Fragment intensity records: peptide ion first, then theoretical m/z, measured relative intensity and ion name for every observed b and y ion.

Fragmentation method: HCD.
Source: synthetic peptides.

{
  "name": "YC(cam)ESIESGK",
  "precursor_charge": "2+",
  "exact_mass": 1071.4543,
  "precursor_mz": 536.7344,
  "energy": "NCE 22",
  "mass": [147.113,204.134,291.166,324.101,420.209,453.144,455.203,533.293,540.176,620.325,749.368,782.303,909.398],
  "i": [10,30,110,540,90,100,240,60,30,270,1000,20,280],
  "ann": ["y1","y2","y3","b2","y4","b3","y8^2+","y5","b4","y6","y7","b6","y8"]
}

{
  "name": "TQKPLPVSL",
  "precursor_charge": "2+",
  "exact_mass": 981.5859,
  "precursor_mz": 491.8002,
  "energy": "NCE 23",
  "mass": [132.102,219.134,230.114,318.202,333.203,358.208,382.737,415.255,426.253,441.276,568.345,625.392,665.398,753.487,764.466,851.499,881.545],
  "i": [160,1000,280,20,160,60,190,210,360,20,190,110,20,270,650,120,10],
  "ann": ["y1","y2","b2","y3","b6^2+","b3","b7^2+","y4","b8^2+","y8^2+","b5","y6","b6","y7","b7","b8","y8"]
}

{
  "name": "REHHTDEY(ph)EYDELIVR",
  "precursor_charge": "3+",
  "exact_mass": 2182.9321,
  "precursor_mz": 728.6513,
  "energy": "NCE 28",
  "mass": [175.119,274.187,286.151,331.162,387.271,388.675,423.210,453.197,500.355,560.269,574.711,629.398,639.233,640.284,720.764,744.425,776.343,778.278,842.799,881.372,899.341,907.488,1036.531,1279.561,1408.603],
  "i": [210,90,110,110,130,550,450,500,140,300,530,280,1000,250,230,560,100,260,350,290,100,640,370,110,130],
  "ann": ["y1","y2","b2","b5^2+","y3","b6^2+","b3","b7^2+","y4","b4","b8^2+","y5","b9^2+","y9^2+","b10^2+","y6","b6","b11^2+","b12^2+","y13^2+","b13^2+","y7","y8","y9","y10"]
}

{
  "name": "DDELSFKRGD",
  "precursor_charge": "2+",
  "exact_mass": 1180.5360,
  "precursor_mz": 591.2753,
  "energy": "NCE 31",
  "mass": [231.061,311.669,347.167,355.185,360.104,411.727,473.188,475.262,476.248,496.246,524.757,533.762,560.220,622.331,709.363,822.447,951.489],
  "i": [520,20,170,130,930,330,90,200,510,70,70,450,50,310,1000,290,70],
  "ann": ["b2","y5^2+","y3","y6^2+","b3","y7^2+","b4","y4","y8^2+","b8^2+","b9^2+","y9^2+","b5","y5","y6","y7","y8"]
}